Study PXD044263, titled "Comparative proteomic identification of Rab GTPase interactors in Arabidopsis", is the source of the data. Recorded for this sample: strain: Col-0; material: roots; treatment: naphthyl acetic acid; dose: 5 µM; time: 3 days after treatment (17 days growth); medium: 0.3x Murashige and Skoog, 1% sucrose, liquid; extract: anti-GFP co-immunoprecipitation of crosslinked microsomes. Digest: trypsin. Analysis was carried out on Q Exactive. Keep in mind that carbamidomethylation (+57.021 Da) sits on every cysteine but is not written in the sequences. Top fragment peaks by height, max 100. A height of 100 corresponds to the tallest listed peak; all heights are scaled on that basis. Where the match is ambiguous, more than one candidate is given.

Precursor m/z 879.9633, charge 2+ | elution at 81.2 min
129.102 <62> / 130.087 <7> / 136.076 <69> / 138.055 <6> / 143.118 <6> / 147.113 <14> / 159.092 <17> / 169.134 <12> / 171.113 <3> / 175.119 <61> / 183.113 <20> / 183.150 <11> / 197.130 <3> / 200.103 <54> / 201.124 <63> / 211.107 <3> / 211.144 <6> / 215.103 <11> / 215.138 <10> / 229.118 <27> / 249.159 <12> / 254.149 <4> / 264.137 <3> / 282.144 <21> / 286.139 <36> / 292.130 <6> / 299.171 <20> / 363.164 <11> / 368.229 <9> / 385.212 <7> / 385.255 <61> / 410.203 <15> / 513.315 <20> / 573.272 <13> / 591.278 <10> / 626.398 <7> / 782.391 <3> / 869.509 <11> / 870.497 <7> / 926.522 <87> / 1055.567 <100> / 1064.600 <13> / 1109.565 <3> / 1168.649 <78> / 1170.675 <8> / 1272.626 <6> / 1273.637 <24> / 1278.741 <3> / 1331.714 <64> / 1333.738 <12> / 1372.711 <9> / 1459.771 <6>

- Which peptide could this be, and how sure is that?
  EVAQYIEGGWIQPLR (99%)

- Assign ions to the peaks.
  [(175.119, "y1"), (385.255, "y3"), (513.315, "y4"), (626.398, "y5"), (926.522, "y8"), (1055.567, "y9"), (1168.649, "y10"), (1331.714, "y11"), (1459.771, "y12"), (229.118, "b2"), (591.278, "b5"), (368.229, "y3-NH3"), (211.107, "b2-H2O"), (282.144, "b3-H2O"), (410.203, "b4-H2O"), (573.272, "b5-H2O"), (201.124, "a2"), (143.118, "VA-CO internal"), (171.113, "VA internal"), (183.150, "PL-CO internal"), (200.103, "AQ internal"), (211.144, "PL internal"), (264.137, "QY-CO internal"), (292.130, "QY internal"), (299.171, "VAQ internal"), (363.164, "AQY internal"), (136.076, "immonium Y"), (159.092, "immonium W")]

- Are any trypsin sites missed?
  None were missed.

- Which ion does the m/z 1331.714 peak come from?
  The ion y11 gives the peak at m/z 1331.714; it corresponds to the last 11 residues (YIEGGWIQPLR), charge 1+.